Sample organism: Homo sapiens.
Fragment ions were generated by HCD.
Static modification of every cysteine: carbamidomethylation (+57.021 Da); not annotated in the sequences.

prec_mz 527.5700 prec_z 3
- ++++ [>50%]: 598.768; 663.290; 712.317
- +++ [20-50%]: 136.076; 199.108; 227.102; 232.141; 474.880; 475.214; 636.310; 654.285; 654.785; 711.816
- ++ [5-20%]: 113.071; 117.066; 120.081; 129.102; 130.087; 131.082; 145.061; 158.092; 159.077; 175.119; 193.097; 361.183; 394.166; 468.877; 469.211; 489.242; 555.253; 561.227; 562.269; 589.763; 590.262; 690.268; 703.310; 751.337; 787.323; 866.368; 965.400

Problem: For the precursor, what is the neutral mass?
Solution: 1579.688 Da = 3 × (m/z − 1.00728).

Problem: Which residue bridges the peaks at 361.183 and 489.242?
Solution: The distance between the peaks is 128.059, which fits the residue mass of glutamine (Q), 128.059.

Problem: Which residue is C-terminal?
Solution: Arginine, i.e. R.

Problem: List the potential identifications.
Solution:
- ASPESSRDDFQEGR, probability 0.99

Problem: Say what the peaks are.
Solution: 175.119 = y1 | 232.141 = y2 | 361.183 = y3 | 489.242 = y4 | 636.310 = y5 | 751.337 = y6 | 866.368 = y7 | 555.253 = y9 2+ | 598.768 = y10 2+ | 663.290 = y11 2+ | 711.816 = y12 2+ | 474.880 = y12 3+ | 159.077 = b2 | 158.092 = y1-NH3 | 589.763 = y10-H2O 2+ | 654.285 = y11-H2O 2+ | 703.310 = y12-NH3 2+ | 131.082 = a2 | 199.108 = int(PE-CO) | 227.102 = int(PE) | 120.081 = F immonium | 475.214 = y12 3+ iso1 | 590.262 = y10-H2O 2+ iso1 | 654.785 = y11-H2O 2+ iso1 | 712.317 = y12 2+ iso1